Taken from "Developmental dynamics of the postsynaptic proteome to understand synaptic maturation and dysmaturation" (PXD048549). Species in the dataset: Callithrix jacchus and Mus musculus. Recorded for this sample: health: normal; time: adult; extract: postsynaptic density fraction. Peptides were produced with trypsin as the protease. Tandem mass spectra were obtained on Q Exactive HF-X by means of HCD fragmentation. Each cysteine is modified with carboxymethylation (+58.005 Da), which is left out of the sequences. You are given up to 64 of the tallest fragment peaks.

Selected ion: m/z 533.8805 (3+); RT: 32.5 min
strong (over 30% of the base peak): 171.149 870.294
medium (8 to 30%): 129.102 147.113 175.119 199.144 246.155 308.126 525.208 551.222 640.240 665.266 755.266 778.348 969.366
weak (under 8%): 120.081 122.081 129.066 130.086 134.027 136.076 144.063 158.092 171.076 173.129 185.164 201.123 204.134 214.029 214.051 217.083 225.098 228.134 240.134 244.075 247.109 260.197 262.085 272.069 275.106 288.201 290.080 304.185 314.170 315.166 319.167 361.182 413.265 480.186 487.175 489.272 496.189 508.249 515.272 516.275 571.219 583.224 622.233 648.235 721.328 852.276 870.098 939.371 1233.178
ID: CSQRQCLNACSGR, probability 0.99
Modified residues: only the fixed ones
Formula: C58H98N22O25S3
Intensity explained: 14%
Bond coverage: 6 of 12
From protein: Tenascin-R (TNR, F7C5R7)
Position in protein: 292-304
Observed mass: 1598.620 Da
Specificity: one end was not made by the enzyme
Order not shown by the fragments: C1-Q5, C10-G12
Annotated peaks:
175.119 y1
480.186 y4
551.222 y5
665.266 y6
778.348 y7
939.371 y8
525.208 b8^2
158.092 y1-17
648.235 y6-17
134.027 a1